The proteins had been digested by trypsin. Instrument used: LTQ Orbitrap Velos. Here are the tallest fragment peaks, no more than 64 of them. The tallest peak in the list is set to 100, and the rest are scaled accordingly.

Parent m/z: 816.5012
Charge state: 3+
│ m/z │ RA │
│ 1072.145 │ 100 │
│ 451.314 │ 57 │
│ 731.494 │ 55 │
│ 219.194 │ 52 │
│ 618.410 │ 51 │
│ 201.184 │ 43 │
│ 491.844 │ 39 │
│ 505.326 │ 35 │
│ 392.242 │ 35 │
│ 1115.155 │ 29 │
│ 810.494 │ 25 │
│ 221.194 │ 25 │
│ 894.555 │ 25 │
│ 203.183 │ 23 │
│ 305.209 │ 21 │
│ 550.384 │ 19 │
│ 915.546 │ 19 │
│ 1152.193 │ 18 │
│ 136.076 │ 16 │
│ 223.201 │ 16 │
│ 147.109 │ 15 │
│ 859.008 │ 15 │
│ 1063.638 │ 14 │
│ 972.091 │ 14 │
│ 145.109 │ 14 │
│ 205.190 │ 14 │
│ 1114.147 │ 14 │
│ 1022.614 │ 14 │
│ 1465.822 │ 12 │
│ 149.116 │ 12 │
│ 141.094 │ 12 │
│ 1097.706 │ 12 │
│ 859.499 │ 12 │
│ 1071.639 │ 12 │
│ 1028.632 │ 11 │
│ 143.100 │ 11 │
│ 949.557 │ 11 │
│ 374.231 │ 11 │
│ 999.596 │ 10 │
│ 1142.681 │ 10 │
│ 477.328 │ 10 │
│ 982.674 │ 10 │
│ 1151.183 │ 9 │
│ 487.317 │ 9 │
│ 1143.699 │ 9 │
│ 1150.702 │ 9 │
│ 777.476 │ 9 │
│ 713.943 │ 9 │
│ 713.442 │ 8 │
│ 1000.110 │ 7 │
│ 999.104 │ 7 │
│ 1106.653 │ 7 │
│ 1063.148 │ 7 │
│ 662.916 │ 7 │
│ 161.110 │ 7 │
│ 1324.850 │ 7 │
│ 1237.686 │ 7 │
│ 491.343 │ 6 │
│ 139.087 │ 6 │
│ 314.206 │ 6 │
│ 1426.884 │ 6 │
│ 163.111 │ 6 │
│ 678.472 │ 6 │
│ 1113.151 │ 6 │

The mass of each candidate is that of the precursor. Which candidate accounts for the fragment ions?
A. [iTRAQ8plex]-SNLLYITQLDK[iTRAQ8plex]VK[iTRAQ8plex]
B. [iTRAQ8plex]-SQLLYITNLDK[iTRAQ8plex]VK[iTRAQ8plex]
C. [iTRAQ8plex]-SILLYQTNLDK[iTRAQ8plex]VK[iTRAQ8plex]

Final answer: C, [iTRAQ8plex]-SILLYQTNLDK[iTRAQ8plex]VK[iTRAQ8plex].

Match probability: 99%
Identified fragments: 451.314 [y1] | 550.384 [y2] | 982.674 [y3] | 491.844 [y3++] | 1097.706 [y4] | 1324.850 [y6] | 662.916 [y6++] | 713.442 [y7++] | 777.476 [y8++] | 859.008 [y9++] | 915.546 [y10++] | 972.091 [y11++] | 1028.632 [y12++] | 392.242 [b1] | 505.326 [b2] | 618.410 [b3] | 731.494 [b4] | 894.555 [b5] | 1022.614 [b6] | 1237.686 [b8] | 1465.822 [b10] | 949.557 [b11++] | 999.104 [b12++] | 487.317 [b2-H2O] | 477.328 [a2] | 810.494 [precursor-H2O+++] | 136.076 [Y immonium] | 305.209 [cleaved tag] | 713.943 [y7++ M+1]